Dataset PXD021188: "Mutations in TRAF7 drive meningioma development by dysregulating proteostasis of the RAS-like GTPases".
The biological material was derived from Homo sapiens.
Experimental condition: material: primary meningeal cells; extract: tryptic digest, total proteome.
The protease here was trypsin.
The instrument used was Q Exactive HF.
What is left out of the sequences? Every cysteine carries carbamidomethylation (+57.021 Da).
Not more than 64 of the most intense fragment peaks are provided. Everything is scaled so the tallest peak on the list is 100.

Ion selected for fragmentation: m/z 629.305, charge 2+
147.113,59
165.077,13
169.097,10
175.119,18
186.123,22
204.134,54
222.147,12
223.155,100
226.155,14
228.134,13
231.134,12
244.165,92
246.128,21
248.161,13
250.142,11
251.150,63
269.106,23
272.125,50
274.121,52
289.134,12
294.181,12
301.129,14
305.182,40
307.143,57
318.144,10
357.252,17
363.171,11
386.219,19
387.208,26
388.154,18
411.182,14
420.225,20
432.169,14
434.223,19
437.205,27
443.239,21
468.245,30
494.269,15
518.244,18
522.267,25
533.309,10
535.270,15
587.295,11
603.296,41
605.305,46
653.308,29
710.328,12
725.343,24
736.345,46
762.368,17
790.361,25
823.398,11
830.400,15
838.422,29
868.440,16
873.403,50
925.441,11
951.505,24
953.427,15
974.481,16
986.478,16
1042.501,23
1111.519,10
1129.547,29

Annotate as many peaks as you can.
y1 at 147.11, y2 at 204.13, y3 at 305.18, y4 at 468.25, y5 at 605.31, y6 at 736.35, y7 at 873.40, y7++ at 437.21, b3 at 272.13, b5 at 522.27, b6 at 653.31, b7 at 790.36, b8 at 953.43, y2-H2O at 186.12, y5-H2O at 587.30, a5 at 494.27, a7 at 762.37, MHY internal at 432.17

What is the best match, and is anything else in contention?
GDVLHMHYTGK (prob. 99%)

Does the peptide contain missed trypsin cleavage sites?
The peptide contains none.

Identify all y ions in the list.
y1, y2, y3, y4, y5, y6 and y7.

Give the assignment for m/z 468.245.
Assignment for m/z 468.245: y4, i.e. the last 4 residues (YTGK), charge 1+.